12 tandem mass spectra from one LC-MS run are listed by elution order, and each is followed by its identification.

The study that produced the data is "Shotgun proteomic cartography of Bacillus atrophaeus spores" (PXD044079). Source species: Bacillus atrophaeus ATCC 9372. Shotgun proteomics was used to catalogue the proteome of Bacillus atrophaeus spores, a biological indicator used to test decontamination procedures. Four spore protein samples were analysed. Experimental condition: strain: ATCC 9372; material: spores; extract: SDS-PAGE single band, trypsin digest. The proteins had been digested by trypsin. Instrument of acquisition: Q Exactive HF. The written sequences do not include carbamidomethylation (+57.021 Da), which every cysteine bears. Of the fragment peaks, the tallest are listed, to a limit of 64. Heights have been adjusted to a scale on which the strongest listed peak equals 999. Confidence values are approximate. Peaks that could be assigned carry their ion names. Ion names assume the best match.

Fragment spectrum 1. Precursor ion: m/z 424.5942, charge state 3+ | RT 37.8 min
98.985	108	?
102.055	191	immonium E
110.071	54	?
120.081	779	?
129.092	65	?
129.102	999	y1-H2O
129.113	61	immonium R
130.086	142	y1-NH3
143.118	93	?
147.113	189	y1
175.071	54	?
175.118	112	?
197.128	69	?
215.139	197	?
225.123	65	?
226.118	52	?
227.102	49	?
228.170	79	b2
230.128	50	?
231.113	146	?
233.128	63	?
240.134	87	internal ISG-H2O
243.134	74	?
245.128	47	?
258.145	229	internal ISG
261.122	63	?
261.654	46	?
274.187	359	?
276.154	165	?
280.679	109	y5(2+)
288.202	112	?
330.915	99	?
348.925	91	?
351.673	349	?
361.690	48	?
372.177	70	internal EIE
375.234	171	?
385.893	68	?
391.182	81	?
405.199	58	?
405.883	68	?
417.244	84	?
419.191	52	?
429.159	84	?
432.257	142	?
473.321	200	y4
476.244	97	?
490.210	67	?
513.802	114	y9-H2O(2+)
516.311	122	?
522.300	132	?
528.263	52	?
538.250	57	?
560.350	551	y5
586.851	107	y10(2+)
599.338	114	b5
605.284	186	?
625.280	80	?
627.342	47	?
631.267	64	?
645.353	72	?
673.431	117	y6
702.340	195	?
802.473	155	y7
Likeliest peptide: VKEIEISGIRK - near certain
Elemental formula: C56H102N16O17; Monoisotopic mass: 1270.7609 Da; Mass error: -0.1 ppm; Share of listed intensity explained: 39%; Species: Bacillus atrophaeus; Residues the ladder does not order: E3-I4, G8-R10

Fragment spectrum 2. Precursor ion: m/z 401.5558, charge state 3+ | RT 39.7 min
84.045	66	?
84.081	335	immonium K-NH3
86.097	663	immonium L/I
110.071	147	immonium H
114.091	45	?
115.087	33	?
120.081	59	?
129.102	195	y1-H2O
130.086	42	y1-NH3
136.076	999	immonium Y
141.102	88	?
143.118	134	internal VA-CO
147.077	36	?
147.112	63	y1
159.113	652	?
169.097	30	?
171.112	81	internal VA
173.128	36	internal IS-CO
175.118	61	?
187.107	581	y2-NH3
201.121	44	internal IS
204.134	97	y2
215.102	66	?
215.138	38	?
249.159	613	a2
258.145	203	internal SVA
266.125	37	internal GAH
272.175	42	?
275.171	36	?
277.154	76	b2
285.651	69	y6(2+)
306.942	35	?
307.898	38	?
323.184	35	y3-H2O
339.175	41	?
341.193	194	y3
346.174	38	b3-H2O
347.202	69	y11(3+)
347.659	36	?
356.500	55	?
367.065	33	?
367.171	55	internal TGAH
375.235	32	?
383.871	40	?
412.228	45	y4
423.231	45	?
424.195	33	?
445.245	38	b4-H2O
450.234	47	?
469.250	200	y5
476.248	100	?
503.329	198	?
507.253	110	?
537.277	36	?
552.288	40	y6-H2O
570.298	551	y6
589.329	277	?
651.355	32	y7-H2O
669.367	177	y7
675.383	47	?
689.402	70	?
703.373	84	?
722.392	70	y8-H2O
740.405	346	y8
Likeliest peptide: YISVAVTGAHGK - near certain
Elemental formula: C54H87N15O16; Monoisotopic mass: 1201.6455 Da; Mass error: +0.0 ppm; Share of listed intensity explained: 71%; Species: Bacillus atrophaeus; Residues the ladder does not order: S3-V4

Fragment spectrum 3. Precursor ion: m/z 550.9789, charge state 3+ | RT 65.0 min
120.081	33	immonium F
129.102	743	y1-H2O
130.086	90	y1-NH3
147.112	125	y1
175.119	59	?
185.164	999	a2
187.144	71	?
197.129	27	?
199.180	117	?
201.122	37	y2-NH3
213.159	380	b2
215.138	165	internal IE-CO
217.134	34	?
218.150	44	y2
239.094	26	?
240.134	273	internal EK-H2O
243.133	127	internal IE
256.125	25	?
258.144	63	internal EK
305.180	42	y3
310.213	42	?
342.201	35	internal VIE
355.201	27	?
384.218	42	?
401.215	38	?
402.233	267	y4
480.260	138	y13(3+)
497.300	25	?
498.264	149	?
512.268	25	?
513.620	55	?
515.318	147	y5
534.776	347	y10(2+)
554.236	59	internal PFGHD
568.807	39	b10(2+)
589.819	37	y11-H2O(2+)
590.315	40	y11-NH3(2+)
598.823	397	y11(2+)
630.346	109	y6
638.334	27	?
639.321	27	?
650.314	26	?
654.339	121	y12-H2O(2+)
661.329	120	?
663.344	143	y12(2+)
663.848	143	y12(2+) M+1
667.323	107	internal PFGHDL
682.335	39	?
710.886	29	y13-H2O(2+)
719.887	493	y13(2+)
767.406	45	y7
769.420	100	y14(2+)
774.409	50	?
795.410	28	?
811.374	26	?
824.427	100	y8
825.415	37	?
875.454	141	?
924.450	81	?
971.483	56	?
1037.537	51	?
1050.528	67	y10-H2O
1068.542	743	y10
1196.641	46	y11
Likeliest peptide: LVIEKPFGHDLPSAK - near certain
Elemental formula: C77H123N19O21; Monoisotopic mass: 1649.9141 Da; Mass error: +0.5 ppm; Share of listed intensity explained: 82%; Species: Bacillus atrophaeus; Residues the ladder does not order: P6-F7

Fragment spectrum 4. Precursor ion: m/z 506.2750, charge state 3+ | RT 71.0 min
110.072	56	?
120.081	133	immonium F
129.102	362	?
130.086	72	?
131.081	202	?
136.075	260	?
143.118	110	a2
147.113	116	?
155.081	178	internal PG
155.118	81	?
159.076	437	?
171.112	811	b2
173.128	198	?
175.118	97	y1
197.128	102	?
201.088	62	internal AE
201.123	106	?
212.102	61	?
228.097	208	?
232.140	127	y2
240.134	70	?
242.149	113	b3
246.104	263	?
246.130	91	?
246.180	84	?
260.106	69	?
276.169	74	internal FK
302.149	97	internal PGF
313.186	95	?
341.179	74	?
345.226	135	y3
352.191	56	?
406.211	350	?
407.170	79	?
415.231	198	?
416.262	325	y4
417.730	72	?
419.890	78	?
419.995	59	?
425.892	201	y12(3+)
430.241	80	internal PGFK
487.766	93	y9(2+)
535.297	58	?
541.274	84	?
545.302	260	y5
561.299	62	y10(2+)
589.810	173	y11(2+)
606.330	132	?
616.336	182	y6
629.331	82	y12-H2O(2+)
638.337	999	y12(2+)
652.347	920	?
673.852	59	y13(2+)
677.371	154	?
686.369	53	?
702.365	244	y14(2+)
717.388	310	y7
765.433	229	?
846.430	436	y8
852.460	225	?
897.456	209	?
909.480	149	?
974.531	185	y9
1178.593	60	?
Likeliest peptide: LGAPGFKETAEALGR - near certain
Elemental formula: C67H109N19O21; Monoisotopic mass: 1515.8045 Da; Mass error: -0.9 ppm; Share of listed intensity explained: 48%; Species: Bacillus atrophaeus; Residues the ladder does not order: none
Likely also present: TGSLFVCVK (2+), giving y1 147.113, b2 159.076, y2 246.180, y3 406.211, y5 652.347, y6 765.433, y7 852.460, y8 909.480

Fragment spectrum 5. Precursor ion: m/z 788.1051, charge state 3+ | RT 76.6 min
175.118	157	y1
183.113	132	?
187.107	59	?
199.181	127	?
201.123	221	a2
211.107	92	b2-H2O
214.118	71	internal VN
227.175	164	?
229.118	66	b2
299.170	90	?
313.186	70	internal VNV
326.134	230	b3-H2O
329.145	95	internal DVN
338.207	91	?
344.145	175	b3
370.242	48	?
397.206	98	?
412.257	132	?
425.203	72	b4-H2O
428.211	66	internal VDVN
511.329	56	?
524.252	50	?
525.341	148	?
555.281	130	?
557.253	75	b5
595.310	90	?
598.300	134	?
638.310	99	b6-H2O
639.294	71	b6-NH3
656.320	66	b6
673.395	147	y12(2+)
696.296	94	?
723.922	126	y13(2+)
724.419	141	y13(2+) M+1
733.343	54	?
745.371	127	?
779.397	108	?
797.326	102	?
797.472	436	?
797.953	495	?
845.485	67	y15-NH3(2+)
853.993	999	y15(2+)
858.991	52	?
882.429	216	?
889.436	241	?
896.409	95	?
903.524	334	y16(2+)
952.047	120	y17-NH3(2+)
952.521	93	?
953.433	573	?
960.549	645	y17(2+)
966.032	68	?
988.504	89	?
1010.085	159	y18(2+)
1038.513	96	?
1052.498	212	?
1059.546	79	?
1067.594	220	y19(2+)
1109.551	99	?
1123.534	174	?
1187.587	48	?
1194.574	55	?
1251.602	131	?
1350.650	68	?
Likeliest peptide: EVDVNVIFTPLHGTANKPVRR - very likely
Elemental formula: C105H172N32O30; Monoisotopic mass: 2361.2917 Da; Mass error: +0.7 ppm; Share of listed intensity explained: 46%; Species: Bacillus atrophaeus; Residues the ladder does not order: E1-V2, I7-F8, P10-R20

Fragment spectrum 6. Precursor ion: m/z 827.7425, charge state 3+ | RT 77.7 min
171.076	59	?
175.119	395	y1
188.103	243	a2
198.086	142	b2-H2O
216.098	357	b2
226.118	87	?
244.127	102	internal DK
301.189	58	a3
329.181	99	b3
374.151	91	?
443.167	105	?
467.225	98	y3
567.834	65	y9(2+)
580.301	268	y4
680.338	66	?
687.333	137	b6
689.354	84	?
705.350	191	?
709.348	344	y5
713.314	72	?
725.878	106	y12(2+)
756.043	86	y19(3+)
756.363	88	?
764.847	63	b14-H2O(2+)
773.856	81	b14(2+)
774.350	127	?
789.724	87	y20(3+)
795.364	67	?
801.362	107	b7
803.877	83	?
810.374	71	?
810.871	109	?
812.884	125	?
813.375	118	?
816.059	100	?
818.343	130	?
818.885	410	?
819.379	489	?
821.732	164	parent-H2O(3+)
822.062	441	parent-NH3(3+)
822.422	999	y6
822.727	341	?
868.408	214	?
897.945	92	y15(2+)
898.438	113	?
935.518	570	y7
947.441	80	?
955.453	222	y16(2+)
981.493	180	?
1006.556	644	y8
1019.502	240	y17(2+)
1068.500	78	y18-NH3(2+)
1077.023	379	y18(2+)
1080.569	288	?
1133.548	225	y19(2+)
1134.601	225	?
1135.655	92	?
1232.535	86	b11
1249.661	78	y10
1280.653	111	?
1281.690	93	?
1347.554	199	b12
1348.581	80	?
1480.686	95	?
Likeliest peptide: NTLDKDNTENSDKALLEIYER - near certain
Elemental formula: C104H169N29O41; Monoisotopic mass: 2480.2031 Da; Mass error: +1.0 ppm; Share of listed intensity explained: 61%; Species: Bacillus atrophaeus; Residues the ladder does not order: T8-E9, N10-S11, Y19-E20

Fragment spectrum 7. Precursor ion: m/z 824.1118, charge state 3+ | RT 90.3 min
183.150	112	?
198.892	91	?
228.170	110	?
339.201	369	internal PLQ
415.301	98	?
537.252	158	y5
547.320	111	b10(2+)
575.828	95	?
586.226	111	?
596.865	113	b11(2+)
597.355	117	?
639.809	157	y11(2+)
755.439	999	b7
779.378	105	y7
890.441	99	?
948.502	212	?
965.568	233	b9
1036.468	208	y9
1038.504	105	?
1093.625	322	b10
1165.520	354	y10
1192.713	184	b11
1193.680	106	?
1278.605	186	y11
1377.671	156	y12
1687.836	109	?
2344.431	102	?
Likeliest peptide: RILGESVPLQVLEEQNKGMMAK - very likely
Elemental formula: C106H184N30O33S2; Monoisotopic mass: 2469.3084 Da; Mass error: +2.1 ppm; Share of listed intensity explained: 71%; Species: Bacillus atrophaeus; Residues the ladder does not order: R1-V7, P8-L9, E14-Q15, N16-K17, G18-K22

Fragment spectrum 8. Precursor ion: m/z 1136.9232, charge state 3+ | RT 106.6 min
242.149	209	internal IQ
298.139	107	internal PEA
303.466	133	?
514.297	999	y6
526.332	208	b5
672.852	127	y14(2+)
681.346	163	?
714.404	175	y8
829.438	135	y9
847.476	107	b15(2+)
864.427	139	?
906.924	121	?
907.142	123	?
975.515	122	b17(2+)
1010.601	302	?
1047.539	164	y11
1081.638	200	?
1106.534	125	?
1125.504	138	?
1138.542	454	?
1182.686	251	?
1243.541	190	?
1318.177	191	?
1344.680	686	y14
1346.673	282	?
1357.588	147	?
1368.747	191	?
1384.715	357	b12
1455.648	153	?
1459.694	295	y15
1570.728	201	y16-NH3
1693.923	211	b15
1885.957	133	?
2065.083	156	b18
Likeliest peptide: AKQVVPVHYNTFPVIQQDPEAFADSLPGGVGK - very likely
Elemental formula: C156H238N40O46; Monoisotopic mass: 3407.7514 Da; Mass error: -1.1 ppm; Share of listed intensity explained: 55%; Species: Bacillus atrophaeus; Residues the ladder does not order: A1-V5, P6-F12, P13-I15, P19-A21, F22-A23, S25-L26, P27-K32

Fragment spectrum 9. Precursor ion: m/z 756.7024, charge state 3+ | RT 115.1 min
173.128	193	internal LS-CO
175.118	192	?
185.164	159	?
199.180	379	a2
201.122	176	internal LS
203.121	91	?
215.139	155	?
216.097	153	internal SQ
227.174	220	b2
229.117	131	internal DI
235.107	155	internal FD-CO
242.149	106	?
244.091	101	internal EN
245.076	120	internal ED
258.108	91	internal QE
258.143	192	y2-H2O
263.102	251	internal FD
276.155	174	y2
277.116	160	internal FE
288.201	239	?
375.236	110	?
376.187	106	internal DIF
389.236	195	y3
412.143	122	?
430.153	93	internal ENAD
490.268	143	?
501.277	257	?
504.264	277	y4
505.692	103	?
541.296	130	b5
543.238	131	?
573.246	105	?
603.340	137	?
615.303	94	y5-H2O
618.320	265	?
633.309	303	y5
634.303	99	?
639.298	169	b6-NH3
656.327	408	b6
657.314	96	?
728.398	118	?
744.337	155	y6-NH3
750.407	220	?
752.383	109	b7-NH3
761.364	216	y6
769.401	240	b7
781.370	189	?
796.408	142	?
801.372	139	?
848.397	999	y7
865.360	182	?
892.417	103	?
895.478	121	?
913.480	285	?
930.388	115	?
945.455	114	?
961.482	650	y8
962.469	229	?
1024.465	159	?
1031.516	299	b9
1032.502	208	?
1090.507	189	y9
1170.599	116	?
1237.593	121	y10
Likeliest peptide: IIENADIFDFELSQEDIEK - near certain
Elemental formula: C101H154N22O37; Monoisotopic mass: 2267.0845 Da; Mass error: +0.4 ppm; Share of listed intensity explained: 59%; Species: Bacillus atrophaeus; Residues the ladder does not order: E3-A5, F8-D9, E18-K19

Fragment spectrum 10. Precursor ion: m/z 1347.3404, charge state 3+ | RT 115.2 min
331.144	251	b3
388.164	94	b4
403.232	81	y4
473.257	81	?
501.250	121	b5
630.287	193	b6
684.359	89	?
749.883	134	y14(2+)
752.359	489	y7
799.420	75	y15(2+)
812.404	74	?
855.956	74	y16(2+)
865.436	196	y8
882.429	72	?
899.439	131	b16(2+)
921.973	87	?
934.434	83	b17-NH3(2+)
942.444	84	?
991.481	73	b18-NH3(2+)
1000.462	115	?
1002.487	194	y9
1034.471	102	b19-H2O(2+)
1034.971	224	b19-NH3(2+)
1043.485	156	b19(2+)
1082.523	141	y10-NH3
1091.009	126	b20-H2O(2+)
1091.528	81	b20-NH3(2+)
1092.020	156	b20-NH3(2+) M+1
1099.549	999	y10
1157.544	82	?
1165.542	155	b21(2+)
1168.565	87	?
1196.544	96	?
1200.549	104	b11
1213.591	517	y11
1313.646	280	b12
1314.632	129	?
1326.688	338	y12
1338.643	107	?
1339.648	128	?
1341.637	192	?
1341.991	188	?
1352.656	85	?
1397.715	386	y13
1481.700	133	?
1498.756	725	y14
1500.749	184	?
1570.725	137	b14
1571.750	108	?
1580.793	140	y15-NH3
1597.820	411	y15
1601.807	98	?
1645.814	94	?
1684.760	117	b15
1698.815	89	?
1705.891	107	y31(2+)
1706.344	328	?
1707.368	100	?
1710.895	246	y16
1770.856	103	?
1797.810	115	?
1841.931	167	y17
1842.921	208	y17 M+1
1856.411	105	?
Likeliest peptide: CAVGIEPDKETIQENLSNSLMLVTALNPHIGYENAAK - near certain
Elemental formula: C174H283N47O59S2; Monoisotopic mass: 4039.0031 Da; Mass error: -0.9 ppm; Share of listed intensity explained: 72%; Species: Bacillus atrophaeus; Residues the ladder does not order: C1-V3, P7-T11, Q13-E14, S17-S19, G31-E33, N34-K37

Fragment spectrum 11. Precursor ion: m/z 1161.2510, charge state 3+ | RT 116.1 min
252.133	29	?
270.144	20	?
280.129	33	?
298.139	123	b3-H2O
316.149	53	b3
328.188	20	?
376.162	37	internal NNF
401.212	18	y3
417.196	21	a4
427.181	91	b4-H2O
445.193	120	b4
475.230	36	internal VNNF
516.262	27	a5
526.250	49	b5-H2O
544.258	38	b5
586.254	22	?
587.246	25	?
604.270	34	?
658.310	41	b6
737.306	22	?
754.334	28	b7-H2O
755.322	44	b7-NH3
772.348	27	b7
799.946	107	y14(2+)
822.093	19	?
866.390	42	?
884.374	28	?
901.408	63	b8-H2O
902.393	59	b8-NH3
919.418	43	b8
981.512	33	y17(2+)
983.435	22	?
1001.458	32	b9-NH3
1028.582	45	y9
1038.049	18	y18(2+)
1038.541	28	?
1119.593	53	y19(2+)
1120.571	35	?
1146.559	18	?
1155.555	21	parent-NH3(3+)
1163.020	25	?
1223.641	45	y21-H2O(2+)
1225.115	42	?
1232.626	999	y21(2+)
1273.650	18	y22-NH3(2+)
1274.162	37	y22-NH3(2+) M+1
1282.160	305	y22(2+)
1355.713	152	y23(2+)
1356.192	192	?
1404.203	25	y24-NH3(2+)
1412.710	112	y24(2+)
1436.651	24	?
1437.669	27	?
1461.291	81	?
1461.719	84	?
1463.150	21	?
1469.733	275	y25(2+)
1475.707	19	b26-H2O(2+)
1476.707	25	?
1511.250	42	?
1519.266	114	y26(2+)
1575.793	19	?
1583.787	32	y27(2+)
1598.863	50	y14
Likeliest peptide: ESVEVNNFVPEYLTFDAEKLEGSLTRLPER - very likely
Elemental formula: C155H241N39O52; Monoisotopic mass: 3480.7413 Da; Mass error: -2.9 ppm; Share of listed intensity explained: 78%; Species: Bacillus atrophaeus; Residues the ladder does not order: E1-V3, P10-E11, T14-D16, A17-E21, G22-L27, P28-R30

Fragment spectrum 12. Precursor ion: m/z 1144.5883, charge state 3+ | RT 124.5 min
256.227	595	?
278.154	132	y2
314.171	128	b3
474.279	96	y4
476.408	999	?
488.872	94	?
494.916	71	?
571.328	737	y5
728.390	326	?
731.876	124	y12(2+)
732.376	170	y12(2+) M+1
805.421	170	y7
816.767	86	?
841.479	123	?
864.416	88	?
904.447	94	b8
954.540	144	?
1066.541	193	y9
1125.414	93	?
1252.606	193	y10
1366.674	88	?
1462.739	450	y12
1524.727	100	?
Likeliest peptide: LAELSDQFAAADKYVFVTPLWNFSFPPVMK - very likely
Elemental formula: C165H239N35O43S; Monoisotopic mass: 3430.7312 Da; Mass error: +3.5 ppm; Share of listed intensity explained: 47%; Species: Bacillus atrophaeus; Residues the ladder does not order: L1-E3, L4-F8, A9-T18, P19-L20, N22-F23, S24-F25, P27-V28, M29-K30